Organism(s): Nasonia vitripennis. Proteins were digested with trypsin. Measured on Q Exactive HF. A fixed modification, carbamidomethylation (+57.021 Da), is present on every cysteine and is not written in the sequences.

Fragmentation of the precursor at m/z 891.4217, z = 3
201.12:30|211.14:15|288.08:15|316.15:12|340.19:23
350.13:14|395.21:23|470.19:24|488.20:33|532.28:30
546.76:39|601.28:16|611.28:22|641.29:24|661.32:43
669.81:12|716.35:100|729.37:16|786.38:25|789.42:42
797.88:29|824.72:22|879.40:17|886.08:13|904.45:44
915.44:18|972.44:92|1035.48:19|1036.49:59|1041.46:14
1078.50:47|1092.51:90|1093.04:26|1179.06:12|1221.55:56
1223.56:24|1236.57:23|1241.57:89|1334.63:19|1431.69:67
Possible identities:
1) SLDGDLKGEYYPLEGMDKETQQR	0.99
Mods: none
Mass error: -0.1 ppm
Backbone bonds with an ion: 16 of 22
Stretches of unproven order: S1-L2, G4-D5, G8-E9, T20-R23
Fragment annotation: 201.12 [b2]; 211.14 [int PL]; 288.08 [int DGD]; 316.15 [b3]; 340.19 [int PLE]; 350.13 [int GEY]; 395.21 [y6²⁺]; 470.19 [b5-H2O]; 488.20 [b5]; 532.28 [y4]; 546.76 [y9²⁺]; 601.28 [b6]; 611.28 [y10²⁺]; 661.32 [y5]; 669.81 [b12²⁺]; 716.35 [y12²⁺]; 729.37 [b7]; 789.42 [y6]; 797.88 [y13²⁺]; 824.72 [y21³⁺]; 879.40 [y14²⁺]; 904.45 [y7]; 915.44 [b9]; 972.44 [y16²⁺]; 1035.48 [y8]; 1036.49 [y17²⁺]; 1078.50 [b10]; 1092.51 [y9]; 1093.04 [y18²⁺]; 1179.06 [y20²⁺]; 1221.55 [y10]; 1223.56 [b11-H2O]; 1236.57 [y21²⁺]; 1241.57 [b11]; 1334.63 [y11]; 1431.69 [y12]